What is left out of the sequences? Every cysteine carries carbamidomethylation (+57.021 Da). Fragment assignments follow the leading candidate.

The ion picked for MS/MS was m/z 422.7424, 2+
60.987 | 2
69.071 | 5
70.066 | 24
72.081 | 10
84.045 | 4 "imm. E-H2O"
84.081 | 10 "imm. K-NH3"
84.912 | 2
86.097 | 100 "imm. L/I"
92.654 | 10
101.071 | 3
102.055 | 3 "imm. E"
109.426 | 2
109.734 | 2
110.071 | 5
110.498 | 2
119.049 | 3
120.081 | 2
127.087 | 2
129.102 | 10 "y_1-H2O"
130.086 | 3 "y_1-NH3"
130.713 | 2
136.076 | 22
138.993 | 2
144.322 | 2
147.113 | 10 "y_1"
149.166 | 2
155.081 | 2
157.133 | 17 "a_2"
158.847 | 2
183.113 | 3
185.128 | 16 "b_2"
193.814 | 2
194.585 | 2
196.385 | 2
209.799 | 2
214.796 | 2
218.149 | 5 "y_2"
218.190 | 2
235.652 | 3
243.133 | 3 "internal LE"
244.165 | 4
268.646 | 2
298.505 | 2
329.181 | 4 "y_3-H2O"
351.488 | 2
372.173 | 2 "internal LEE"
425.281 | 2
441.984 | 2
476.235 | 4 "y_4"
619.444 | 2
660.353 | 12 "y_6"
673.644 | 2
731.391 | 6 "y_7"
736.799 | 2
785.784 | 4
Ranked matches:
  IAALEEAK: 95%
Modifications: none
Molecular formula: C37H65N9O13
Theoretical neutral mass: 843.4702 Da
Error: +0.1 ppm
Matched intensity: 58%
Cleavages seen: 5 of 7
Precursor neutral mass: 843.470 Da

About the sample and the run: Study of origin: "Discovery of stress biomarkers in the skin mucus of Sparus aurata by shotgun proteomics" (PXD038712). The origin of the sample is Sparus aurata. Recorded for this sample: material: skin mucus; treatment: hypoxia. Digestion was done with trypsin. Instrument for these spectra: Q Exactive.